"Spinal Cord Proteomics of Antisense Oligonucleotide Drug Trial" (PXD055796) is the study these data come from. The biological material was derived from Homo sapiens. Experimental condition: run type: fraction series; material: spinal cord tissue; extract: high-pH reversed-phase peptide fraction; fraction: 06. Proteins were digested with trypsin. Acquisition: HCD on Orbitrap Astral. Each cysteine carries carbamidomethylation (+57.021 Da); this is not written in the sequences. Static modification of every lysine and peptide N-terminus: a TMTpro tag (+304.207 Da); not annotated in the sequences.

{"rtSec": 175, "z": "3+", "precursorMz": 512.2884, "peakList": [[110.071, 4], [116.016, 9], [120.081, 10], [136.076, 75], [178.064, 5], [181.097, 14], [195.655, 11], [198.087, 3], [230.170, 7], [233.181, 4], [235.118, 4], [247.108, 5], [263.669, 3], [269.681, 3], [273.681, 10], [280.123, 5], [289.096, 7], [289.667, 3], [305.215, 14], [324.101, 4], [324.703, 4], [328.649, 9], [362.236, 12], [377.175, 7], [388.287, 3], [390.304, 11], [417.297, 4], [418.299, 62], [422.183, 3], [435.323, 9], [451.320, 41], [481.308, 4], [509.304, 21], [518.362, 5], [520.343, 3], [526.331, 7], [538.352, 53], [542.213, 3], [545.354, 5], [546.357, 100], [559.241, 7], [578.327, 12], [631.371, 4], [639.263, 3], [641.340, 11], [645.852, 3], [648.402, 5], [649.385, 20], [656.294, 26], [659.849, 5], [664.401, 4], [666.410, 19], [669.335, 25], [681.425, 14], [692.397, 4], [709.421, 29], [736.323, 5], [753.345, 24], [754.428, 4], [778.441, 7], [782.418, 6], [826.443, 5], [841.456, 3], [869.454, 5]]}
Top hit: IQYCQSK (99%)
Elemental formula: C55[13C]14H113N13[15N]4O19S
Error: -2.4 ppm
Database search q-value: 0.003
Protein match: Aldo-keto reductase family 1 member B1 (AKR1B1, P15121)
Organism: Homo sapiens
Measured neutral mass: 1533.843 Da
Residues the ladder does not order: none
Peak identities: imm Y at 136.076, y2++ at 269.681, internal-CQ at 289.096, intact tag at 305.215, internal-YC at 324.101, y3-H2O++ at 324.703, a1 at 390.304, b1 at 418.299, y1 at 451.320, a2 at 518.362, y2-H2O at 520.343, y2 at 538.352, b2 at 546.357, y3-H2O at 648.402, y3-NH3 at 649.385, y3 at 666.410, a3 at 681.425, b3-NH3 at 692.397, b3 at 709.421, y4 at 826.443, a4 at 841.456, b4 at 869.454